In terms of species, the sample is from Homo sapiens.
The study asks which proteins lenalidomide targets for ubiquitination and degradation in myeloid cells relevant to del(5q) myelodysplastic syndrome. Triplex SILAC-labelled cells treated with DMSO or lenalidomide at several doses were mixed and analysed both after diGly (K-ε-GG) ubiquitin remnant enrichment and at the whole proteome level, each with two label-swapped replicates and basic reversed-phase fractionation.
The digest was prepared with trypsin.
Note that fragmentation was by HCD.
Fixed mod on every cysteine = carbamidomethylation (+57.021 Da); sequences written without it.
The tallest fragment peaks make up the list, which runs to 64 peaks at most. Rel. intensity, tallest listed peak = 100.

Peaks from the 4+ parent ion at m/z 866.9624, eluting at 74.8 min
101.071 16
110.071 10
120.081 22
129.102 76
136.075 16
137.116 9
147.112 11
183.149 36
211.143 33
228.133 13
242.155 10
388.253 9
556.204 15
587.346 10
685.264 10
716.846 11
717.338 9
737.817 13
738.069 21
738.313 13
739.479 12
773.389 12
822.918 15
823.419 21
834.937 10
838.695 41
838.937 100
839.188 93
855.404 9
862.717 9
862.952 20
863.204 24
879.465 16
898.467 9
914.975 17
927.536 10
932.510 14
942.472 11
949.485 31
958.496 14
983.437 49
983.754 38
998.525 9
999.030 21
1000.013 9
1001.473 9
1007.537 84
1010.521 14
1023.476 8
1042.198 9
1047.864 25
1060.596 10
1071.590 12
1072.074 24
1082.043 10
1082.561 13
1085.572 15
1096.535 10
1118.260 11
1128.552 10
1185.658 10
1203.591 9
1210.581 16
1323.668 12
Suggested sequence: IPINCEQQINLKPIDVATDEIKDKTAELQK
Reliability: 90%
Modified residues: only the fixed ones | Elemental formula: C150H254N40O51S | Precursor error: -0.8 ppm | Cleavages seen: 14 of 29 | Protein match: Dedicator of cytokinesis protein 11 (DOCK11, Q5JSL3) | Organism: Homo sapiens | Precursor neutral mass: 3463.820 Da
Interpreted peaks:
| m/z | ion |
|---|---|
| 101.071 | imm. Q |
| 129.102 | y1-H2O |
| 147.112 | y1 |
| 183.149 | a2 |
| 211.143 | b2 |
| 388.253 | y3 |
| 587.346 | y10²⁺ |
| 838.695 | y29⁴⁺ |
| 855.404 | b7 |
| 862.717 | precursor-NH3⁴⁺ |
| 932.510 | y8 |
| 998.525 | y18-H2O²⁺ |
| 999.030 | y18-NH3²⁺ |
| 1007.537 | y18²⁺ |
| 1047.864 | y27³⁺ |
| 1060.596 | y9 |
| 1071.590 | y19²⁺ |
| 1082.043 | b19²⁺ |
| 1085.572 | y28³⁺ |
| 1096.535 | b9 |
| 1210.581 | b10 |
| 1323.668 | b11 |